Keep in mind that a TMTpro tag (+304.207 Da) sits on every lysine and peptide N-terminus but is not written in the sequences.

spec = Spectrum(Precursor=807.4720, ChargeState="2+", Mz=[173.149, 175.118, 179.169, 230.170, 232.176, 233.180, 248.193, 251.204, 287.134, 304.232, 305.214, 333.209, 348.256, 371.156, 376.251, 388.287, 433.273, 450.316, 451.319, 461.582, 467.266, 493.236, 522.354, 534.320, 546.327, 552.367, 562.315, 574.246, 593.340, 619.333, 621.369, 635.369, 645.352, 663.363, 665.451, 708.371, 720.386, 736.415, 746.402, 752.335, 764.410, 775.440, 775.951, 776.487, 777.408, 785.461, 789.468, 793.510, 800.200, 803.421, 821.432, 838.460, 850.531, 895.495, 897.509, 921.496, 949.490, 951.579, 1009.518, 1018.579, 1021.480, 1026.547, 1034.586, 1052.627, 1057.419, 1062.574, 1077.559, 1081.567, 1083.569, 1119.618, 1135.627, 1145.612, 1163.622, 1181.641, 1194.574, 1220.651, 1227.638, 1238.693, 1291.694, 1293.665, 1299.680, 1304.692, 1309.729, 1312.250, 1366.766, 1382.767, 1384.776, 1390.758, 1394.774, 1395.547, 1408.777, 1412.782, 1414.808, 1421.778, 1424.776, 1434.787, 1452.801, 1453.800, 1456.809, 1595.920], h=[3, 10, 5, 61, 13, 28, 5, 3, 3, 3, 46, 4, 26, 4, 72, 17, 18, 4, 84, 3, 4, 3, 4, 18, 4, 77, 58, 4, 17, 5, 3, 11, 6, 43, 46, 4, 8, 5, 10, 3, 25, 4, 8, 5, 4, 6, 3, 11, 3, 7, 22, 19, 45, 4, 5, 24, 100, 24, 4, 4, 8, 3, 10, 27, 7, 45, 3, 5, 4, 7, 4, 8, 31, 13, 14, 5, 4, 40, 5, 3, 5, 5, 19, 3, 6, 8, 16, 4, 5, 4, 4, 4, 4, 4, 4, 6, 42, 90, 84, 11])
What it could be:
  AGETTGQLTK, 99%
Elemental formula: C57[13C]14H122N14[15N]4O23
Calculated monoisotopic mass: 1612.9281 Da
Precursor error: +0.8 ppm
Cleavages seen: 9 of 9
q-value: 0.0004
Order taken from the database: none
Peak labels: {"y1+": 451.319, "y2+": 552.367, "y3+": 665.451, "y4+": 793.510, "y5+": 850.531, "y6+": 951.579, "y7+": 1052.627, "y9+": 1238.693, "b1+": 376.251, "b2+": 433.273, "b3+": 562.315, "b4+": 663.363, "b5+": 764.410, "b6+": 821.432, "b7+": 949.490, "b8+": 1062.574, "b9+": 1163.622, "y4-NH3+": 776.487, "b4-H2O+": 645.352, "b5-H2O+": 746.402, "b6-H2O+": 803.421, "b9-H2O+": 1145.612, "a1+": 348.256, "a3+": 534.320, "a4+": 635.369, "a5+": 736.415, "a7+": 921.496, "a8+": 1034.586, "a9+": 1135.627, "int(TGQ)": 287.134, "tag ion": 305.214}

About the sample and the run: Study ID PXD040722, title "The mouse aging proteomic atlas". Taxonomy: Mus musculus. Conditions of this sample: strain: C57BL/6J; genotype: wild type; mixed in run: ages 6, 15, 24 and 30 months. The proteins were cleaved with trypsin. Note that the instrument was Orbitrap Fusion Lumos.